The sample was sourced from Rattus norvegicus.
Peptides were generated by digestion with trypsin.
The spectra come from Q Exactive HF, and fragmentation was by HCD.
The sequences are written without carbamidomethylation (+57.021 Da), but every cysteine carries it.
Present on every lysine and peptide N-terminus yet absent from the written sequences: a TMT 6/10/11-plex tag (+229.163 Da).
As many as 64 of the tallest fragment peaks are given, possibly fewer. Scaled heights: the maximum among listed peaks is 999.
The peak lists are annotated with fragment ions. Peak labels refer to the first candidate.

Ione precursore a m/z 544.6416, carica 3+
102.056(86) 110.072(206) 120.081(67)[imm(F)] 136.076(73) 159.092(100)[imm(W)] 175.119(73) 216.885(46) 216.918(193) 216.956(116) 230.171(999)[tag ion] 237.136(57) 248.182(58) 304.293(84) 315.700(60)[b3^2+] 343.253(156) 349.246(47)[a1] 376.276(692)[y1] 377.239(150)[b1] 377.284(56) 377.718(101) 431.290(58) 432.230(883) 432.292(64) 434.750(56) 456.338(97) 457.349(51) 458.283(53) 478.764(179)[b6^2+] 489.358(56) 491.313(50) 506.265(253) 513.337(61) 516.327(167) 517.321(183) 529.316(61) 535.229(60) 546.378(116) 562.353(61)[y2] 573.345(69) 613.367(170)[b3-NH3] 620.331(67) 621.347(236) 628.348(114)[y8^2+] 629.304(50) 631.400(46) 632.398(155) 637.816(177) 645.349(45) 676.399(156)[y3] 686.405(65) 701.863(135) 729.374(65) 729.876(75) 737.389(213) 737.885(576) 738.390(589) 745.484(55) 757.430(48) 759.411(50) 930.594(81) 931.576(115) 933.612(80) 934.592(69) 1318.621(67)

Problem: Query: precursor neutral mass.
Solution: (m/z − 1.00728) × 3 = 1630.903 Da.

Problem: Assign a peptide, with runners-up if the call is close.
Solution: FPRPNDNWK (secure, 99%)

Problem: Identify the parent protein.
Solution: Paternally-expressed gene 3 protein (Peg3, A0A8I5Y6D0), residues 299 to 307.

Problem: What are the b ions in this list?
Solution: b1, b3 and b6.

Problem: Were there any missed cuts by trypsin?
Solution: Missed cleavages: none.